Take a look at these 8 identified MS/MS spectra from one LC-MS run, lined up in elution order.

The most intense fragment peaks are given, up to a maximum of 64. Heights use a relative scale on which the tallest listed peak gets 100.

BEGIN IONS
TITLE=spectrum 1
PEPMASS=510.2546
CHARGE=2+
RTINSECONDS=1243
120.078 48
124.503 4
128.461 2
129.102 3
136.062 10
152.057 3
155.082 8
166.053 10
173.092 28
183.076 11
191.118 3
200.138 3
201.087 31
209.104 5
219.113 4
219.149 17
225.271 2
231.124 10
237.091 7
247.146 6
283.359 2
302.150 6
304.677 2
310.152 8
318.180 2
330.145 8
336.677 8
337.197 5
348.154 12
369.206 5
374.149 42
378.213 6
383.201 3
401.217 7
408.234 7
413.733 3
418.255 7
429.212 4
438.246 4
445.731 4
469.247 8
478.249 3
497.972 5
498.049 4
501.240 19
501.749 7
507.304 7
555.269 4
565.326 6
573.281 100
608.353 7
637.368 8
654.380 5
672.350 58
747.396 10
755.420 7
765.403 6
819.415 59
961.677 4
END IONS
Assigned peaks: 166.053 y1 | 237.091 y2 | 374.149 y3 | 573.281 y5 | 672.350 y6 | 336.677 y6++ | 819.415 y7 | 445.731 y8++ | 201.087 b2 | 348.154 b3 | 310.152 y3-CH4SO | 438.246 y4-CH4SO | 608.353 y6-CH4SO | 304.677 y6-CH4SO++ | 755.420 y7-CH4SO | 413.733 y8-CH4SO++ | 183.076 b2-H2O | 330.145 b3-H2O | 429.212 b4-H2O | 765.403 b7-H2O | 173.092 a2 | 191.118 internal-AF-CO | 200.138 internal-AK | 209.104 internal-HA | 219.113 internal-AF | 219.149 internal-FV-CO | 247.146 internal-FV | 318.180 internal-AFV | 337.197 internal-AKH | 408.234 internal-AKHA
Leading candidate: EAFVAKHAM(+15.99)
Est. probability: 99%
Could also be: -

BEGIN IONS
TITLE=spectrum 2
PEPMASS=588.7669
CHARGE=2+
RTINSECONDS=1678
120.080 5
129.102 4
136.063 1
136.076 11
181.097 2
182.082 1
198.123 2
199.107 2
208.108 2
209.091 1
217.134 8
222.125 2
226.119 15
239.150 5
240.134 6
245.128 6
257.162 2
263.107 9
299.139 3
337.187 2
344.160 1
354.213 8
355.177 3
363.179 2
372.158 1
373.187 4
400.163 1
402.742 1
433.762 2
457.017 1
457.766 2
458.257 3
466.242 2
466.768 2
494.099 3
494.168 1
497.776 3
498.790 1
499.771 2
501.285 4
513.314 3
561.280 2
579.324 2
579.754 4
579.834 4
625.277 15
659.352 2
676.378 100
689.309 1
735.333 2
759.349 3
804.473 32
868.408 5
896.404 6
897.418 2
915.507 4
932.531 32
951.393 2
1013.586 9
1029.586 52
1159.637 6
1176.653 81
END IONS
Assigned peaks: 263.107 y2 | 400.163 y3 | 625.277 y5 | 226.119 b2 | 199.107 y2-CH4SO | 561.280 y5-CH4SO | 208.108 b2-H2O | 209.091 b2-NH3 | 372.158 b3-NH3 | 759.349 b6-H2O | 896.404 b7-H2O | 198.123 a2 | 579.754 prec-H2O++ | 136.076 imm(Y)
Leading candidate: QPYYPQHPM(+15.99)
Est. probability: 90%
Could also be: -
Probable second peptide in the scan: FPQKPIQRY/2 at m/z 588.83, with 182.082 y1 | 245.128 b2 | 373.187 b3 | 466.242 y3 | 501.285 b4 | 579.324 y4 | 676.378 y5 | 804.473 y6 | 932.531 y7 | 1029.586 y8

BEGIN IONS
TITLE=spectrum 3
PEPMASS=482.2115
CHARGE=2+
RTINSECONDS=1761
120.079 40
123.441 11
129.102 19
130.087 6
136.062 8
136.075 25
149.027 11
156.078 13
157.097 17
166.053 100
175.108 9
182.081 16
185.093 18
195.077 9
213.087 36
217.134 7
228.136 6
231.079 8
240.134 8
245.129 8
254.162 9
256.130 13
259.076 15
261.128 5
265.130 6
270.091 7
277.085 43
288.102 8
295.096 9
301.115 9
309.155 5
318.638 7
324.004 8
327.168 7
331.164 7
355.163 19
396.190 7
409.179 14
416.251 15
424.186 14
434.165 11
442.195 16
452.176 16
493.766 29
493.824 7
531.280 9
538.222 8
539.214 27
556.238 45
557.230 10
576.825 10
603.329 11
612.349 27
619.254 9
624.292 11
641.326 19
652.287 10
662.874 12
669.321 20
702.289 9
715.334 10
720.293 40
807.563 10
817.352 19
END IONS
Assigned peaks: 166.053 y1 | 295.096 y2 | 185.093 b2 | 256.130 b3 | 327.168 b4 | 442.195 b5 | 556.238 b6 | 669.321 b7 | 277.085 y2-H2O | 309.155 b4-H2O | 424.186 b5-H2O | 538.222 b6-H2O | 539.214 b6-NH3 | 157.097 a2 | 228.136 a3 | 641.326 a7 | 240.134 internal-PAA | 301.115 internal-ADN | 355.163 internal-PAAD
Leading candidate: SPAADNIEM(+15.99)
Est. probability: 99%
Could also be: -

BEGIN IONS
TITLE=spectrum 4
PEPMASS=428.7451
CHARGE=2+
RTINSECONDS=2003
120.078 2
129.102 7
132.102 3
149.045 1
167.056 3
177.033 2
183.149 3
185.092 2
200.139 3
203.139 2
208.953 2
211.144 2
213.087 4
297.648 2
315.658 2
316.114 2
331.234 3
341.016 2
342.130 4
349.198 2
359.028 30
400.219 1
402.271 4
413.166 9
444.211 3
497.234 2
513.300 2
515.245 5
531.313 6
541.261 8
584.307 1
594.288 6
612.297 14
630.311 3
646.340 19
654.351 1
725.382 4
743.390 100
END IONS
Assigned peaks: 132.102 y1 | 203.139 y2 | 331.234 y3 | 402.271 y4 | 531.313 y5 | 646.340 y6 | 743.390 y7 | 211.144 b2 | 654.351 b6 | 725.382 b7 | 513.300 y5-H2O | 183.149 a2 | 185.092 internal-PD-CO | 200.139 internal-AK | 213.087 internal-PD | 316.114 internal-DEA | 342.130 internal-PDE | 400.219 internal-EAKA | 413.166 internal-PDEA | 444.211 internal-DEAK | 541.261 internal-PDEAK | 612.297 internal-PDEAKA
Leading candidate: IPDEAKAL
Est. probability: 99%
Could also be: -

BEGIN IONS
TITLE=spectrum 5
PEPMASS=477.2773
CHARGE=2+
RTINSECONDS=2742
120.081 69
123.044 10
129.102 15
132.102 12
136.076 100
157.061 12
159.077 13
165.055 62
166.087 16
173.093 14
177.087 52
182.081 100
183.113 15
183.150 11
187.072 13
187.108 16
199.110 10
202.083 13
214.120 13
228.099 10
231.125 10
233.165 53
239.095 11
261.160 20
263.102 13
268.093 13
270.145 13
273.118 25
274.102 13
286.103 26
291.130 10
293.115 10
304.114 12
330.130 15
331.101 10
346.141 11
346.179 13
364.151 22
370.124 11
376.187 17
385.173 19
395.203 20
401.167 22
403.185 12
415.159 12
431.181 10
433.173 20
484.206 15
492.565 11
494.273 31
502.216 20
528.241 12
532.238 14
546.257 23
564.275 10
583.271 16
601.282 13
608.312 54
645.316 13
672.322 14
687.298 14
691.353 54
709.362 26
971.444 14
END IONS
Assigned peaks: 132.102 y1 | 395.203 b4 | 494.273 b5 | 608.312 b6 | 709.362 b7 | 691.353 b7-H2O | 346.179 b7-H2O++
Leading candidate: HASVVNTLL
Est. probability: 98%
Could also be: -

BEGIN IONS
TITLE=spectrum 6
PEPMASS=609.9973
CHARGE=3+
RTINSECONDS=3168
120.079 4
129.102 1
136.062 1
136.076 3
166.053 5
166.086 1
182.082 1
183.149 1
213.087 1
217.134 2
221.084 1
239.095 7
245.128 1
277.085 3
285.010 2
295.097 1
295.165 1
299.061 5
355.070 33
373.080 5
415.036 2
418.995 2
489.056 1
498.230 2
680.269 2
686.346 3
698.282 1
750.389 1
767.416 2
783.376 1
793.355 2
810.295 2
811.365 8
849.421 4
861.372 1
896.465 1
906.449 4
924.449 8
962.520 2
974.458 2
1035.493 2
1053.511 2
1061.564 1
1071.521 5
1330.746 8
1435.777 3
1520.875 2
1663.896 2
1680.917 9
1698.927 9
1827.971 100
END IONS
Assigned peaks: 686.346 y6 | 1061.564 y9 | 1330.746 y11 | 213.087 b2 | 498.230 b4 | 767.416 b6 | 1680.917 b14 | 1698.927 y14-H2O | 750.389 b6-NH3 | 1435.777 b12-NH3 | 1663.896 b14-NH3 | 1827.971 prec | 136.076 imm(Y)
Leading candidate: (-17.03)-QTRELRVLYGPRLDE
Est. probability: 90%
Could also be: -

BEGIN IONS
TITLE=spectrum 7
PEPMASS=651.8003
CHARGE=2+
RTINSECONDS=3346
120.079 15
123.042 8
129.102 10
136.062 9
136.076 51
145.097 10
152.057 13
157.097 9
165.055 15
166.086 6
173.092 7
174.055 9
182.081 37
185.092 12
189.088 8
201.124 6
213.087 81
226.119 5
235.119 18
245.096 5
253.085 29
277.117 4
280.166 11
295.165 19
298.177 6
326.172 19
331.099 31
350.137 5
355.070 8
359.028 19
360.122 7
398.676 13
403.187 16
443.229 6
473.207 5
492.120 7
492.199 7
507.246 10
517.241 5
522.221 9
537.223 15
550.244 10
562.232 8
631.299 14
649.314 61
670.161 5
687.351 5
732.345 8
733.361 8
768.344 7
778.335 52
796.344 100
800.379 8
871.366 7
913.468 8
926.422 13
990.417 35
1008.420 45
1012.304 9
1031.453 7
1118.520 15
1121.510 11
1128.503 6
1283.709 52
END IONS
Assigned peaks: 182.081 y1 | 295.165 y2 | 507.246 y4 | 235.119 b2 | 550.244 b4 | 649.314 b5 | 796.344 b6 | 398.676 b6++ | 1008.420 b8 | 1121.510 b9 | 403.187 b3-H2O | 631.299 b5-H2O | 732.345 b6-CH4SO | 778.335 b6-H2O | 990.417 b8-H2O | 185.092 internal-PD-CO | 213.087 internal-PD | 245.096 internal-M(+15.99)P | 326.172 internal-PDL | 360.122 internal-M(+15.99)PD | 473.207 internal-EVM(+15.99)P | 562.232 internal-WEVM(+15.99) | 136.076 imm(Y)
Leading candidate: HPWEVM(+15.99)PDLY
Est. probability: 99%
Could also be: -

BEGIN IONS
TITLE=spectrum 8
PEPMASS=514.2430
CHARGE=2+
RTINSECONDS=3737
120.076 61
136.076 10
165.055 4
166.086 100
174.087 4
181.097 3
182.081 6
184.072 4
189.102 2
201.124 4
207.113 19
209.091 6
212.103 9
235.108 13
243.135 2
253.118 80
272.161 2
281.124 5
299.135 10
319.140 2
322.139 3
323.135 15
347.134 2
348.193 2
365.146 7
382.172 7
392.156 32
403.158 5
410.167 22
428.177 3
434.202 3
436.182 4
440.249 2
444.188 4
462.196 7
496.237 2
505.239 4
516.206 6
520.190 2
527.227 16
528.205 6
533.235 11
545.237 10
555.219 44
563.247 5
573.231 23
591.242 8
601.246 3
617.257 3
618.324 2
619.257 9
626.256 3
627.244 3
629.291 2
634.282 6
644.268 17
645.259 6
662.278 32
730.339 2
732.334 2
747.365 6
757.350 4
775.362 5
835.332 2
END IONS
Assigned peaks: 166.086 y1 | 253.118 y2 | 428.177 b4 | 591.242 b5 | 662.278 b6 | 775.362 b7 | 235.108 y2-H2O | 348.193 y3-H2O | 209.091 b2-H2O | 323.135 b3-H2O | 410.167 b4-H2O | 573.231 b5-H2O | 644.268 b6-H2O | 757.350 b7-H2O | 563.247 a5 | 634.282 a6 | 747.365 a7 | 505.239 prec-H2O++ | 201.124 internal-IS | 212.103 internal-PN | 272.161 internal-AIS | 281.124 internal-PNS-H2O | 299.135 internal-PNS | 322.139 internal-SYA | 347.134 internal-NSY-H2O | 365.146 internal-NSY | 436.182 internal-NSYA | 462.196 internal-PNSY | 533.235 internal-PNSYA | 136.076 imm(Y)
Leading candidate: EPNSYAISF
Est. probability: 99%
Could also be: -

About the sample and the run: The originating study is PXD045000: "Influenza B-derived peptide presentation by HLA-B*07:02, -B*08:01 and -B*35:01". Material from Homo sapiens was analysed. Experimental condition: strain: C1R.B*35:01; material: B-lymphoblastoid cells; genotype: transfected with HLA-B*35:01; treatment: uninfected; extract: HLA class I peptides immunopurified with W6/32 antibody; fraction: pool 2. Prep note: protease digestion skipped. The peptides were measured on Q Exactive.